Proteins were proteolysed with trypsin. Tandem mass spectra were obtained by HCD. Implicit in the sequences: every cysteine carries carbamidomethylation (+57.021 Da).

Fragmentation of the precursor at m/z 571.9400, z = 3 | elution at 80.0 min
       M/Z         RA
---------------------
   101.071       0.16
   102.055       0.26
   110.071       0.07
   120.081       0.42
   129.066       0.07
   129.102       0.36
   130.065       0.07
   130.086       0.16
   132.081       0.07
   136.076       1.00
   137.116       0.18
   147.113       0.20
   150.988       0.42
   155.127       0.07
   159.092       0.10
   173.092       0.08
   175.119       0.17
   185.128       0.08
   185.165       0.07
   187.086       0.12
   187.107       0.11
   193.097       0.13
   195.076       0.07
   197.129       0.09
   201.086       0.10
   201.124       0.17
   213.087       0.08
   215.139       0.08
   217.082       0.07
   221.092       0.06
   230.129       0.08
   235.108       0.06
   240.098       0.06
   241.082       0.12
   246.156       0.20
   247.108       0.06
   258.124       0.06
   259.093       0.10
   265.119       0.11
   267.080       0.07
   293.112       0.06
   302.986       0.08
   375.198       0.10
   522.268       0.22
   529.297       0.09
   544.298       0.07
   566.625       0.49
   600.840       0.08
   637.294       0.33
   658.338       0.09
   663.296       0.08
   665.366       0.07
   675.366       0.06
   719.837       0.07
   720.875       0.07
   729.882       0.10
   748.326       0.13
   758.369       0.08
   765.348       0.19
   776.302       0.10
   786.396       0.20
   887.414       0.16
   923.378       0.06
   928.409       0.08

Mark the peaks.
imm Q: 101.071
imm E: 102.055
imm F: 120.081
imm Y: 136.076
y1: 175.119
y2: 246.156
y3: 375.198
y4: 522.268
b5: 529.297
y5: 637.294
b6: 658.338
y6-NH3: 748.326
y6: 765.348
b7: 786.396
y7: 928.409

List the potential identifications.
- KSLAEEQYQDFEAR - 0.99

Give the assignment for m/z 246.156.
For m/z 246.156, the assignment is y2: the last 2 residues (AR), charge 1+.

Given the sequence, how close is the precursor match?
The error is -1.4 ppm relative to the theoretical m/z of 571.9408.